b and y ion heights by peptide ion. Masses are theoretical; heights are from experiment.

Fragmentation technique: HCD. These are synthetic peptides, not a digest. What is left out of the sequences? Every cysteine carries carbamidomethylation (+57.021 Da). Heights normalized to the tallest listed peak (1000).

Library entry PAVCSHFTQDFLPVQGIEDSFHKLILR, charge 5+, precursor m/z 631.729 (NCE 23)
169.097 : 25 "b2";
175.119 : 14 "y1";
268.166 : 20 "b3";
288.203 : 6 "y2";
390.266 : 5 "y6 2+";
400.181 : 6 "b7 2+";
401.287 : 10 "y3";
428.196 : 6 "b4";
450.705 : 5 "b8 2+";
457.598 : 21 "y11 3+";
476.605 : 38 "y12 3+";
507.316 : 32 "y8 2+";
514.371 : 16 "y4";
514.735 : 28 "b9 2+";
515.228 : 18 "b5";
519.291 : 131 "y13 3+";
552.314 : 4 "y14 3+";
564.830 : 45 "y9 2+";
572.248 : 665 "b10 2+";
584.665 : 966 "y15 3+";
622.360 : 49 "y16 3+";
629.351 : 215 "y10 2+";
642.466 : 10 "y5";
645.782 : 1000 "b11 2+";
652.287 : 9 "b6";
685.893 : 100 "y11 2+";
702.324 : 762 "b12 2+";
714.404 : 851 "y12 2+";
750.851 : 61 "b13 2+";
778.433 : 597 "y13 2+";
800.385 : 66 "b14 2+";
827.967 : 106 "y14 2+";
864.414 : 9 "b15 2+";
876.494 : 468 "y15 2+";
892.925 : 20 "b16 2+";
1013.625 : 7 "y8";
1028.462 : 7 "b9";
1143.489 : 16 "b10";
1290.557 : 20 "b11";
1403.641 : 14 "b12"

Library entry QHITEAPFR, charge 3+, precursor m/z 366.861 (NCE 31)
175.119 : 320 "y1";
210.124 : 362 "y3 2+";
240.632 : 9 "b4 2+";
245.642 : 14 "y4 2+";
266.125 : 141 "b2";
322.187 : 363 "y2";
379.209 : 137 "b3";
417.229 : 5 "y7 2+";
419.240 : 1000 "y3";
480.257 : 58 "b4";
490.277 : 171 "y4";
609.299 : 90 "b5";
619.320 : 44 "y5";
680.336 : 12 "b6";
720.367 : 21 "y6";
833.452 : 10 "y7"

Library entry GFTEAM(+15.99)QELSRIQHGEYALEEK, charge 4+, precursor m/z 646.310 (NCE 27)
147.113 : 85 "y1";
205.097 : 69 "b2";
276.155 : 178 "y2";
306.145 : 196 "b3";
435.187 : 136 "b4";
506.225 : 30 "b5";
538.256 : 101 "y9 2+";
558.293 : 49 "y14 3+";
589.319 : 34 "y5";
601.307 : 34 "y15 3+";
602.286 : 70 "y10 2+";
643.994 : 79 "y16 3+";
693.005 : 303 "y17 3+";
716.685 : 1000 "y18 3+";
736.878 : 41 "y12 2+";
752.383 : 97 "y6";
754.364 : 264 "b13 2+";
759.699 : 991 "y19 3+";
780.394 : 120 "y13 2+";
836.936 : 110 "y14 2+";
881.425 : 37 "y7";
901.458 : 76 "y15 2+";
938.447 : 120 "y8";
965.487 : 102 "y16 2+";
1075.505 : 97 "y9"

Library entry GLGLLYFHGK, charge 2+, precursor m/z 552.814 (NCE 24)
147.113 : 83 "y1";
171.113 : 353 "b2";
204.134 : 165 "y2";
228.134 : 475 "b3";
341.193 : 63 "y3";
382.708 : 83 "y6 2+";
439.250 : 111 "y7 2+";
451.250 : 18 "b8 2+";
454.302 : 157 "b5";
467.761 : 741 "y8 2+";
488.262 : 297 "y4";
524.303 : 127 "y9 2+";
617.366 : 49 "b6";
651.325 : 824 "y5";
764.409 : 1000 "y6";
877.493 : 96 "y7";
901.493 : 84 "b8";
934.515 : 633 "y8"

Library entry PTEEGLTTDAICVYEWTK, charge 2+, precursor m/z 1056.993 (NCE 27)
147.113 : 70 "y1";
199.108 : 177 "b2";
248.160 : 184 "y2";
328.150 : 253 "b3";
434.240 : 322 "y3";
457.193 : 424 "b4";
514.214 : 192 "b5";
563.282 : 274 "y4";
627.298 : 452 "b6";
726.346 : 395 "y5";
728.346 : 198 "b7";
825.414 : 152 "y6";
829.394 : 65 "b8";
893.422 : 14 "y15 2+";
944.421 : 191 "b9";
957.943 : 64 "y16 2+";
985.445 : 630 "y7";
1008.467 : 33 "y17 2+";
1015.458 : 146 "b10";
1098.529 : 271 "y8";
1128.542 : 163 "b11";
1169.566 : 369 "y9";
1284.593 : 426 "y10";
1288.573 : 60 "b12";
1385.641 : 626 "y11";
1387.641 : 93 "b13";
1486.688 : 1000 "y12";
1550.704 : 38 "b14";
1599.772 : 170 "y13";
1656.794 : 396 "y14";
1679.747 : 90 "b15";
1785.836 : 177 "y15";
1865.826 : 20 "b16";
1914.879 : 51 "y16"

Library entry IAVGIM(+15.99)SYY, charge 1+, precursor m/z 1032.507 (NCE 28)
185.128 : 258 "b2";
284.197 : 261 "b3";
341.218 : 1000 "b4";
345.145 : 351 "y2";
454.302 : 431 "b5";
579.212 : 792 "y4";
601.338 : 596 "b6";
688.370 : 267 "b7";
692.296 : 134 "y5";
749.317 : 136 "y6";
848.386 : 589 "y7";
851.433 : 546 "b8"

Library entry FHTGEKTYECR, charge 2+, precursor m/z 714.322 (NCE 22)
285.135 : 823 "b2";
335.150 : 468 "y2";
386.182 : 212 "b3";
572.246 : 530 "b5";
572.259 : 530 "y9 2+";
627.255 : 59 "y4";
627.266 : 59 "b10 2+";
640.788 : 365 "y10 2+";
700.341 : 99 "b6";
728.303 : 219 "y5";
856.398 : 251 "y6";
1042.462 : 388 "y8";
1093.495 : 339 "b9";
1143.510 : 1000 "y9"

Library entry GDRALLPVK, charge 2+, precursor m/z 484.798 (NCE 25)
147.113 : 682 "y1";
246.181 : 36 "y2";
313.685 : 53 "b6 2+";
329.157 : 33 "b3";
343.234 : 589 "y3";
362.211 : 931 "b7 2+";
398.774 : 374 "y7 2+";
400.194 : 10 "b4";
411.745 : 86 "b8 2+";
456.318 : 75 "y4";
513.278 : 100 "b5";
569.402 : 13 "y5";
626.362 : 1000 "b6";
640.439 : 28 "y6";
723.415 : 21 "b7";
822.483 : 961 "b8"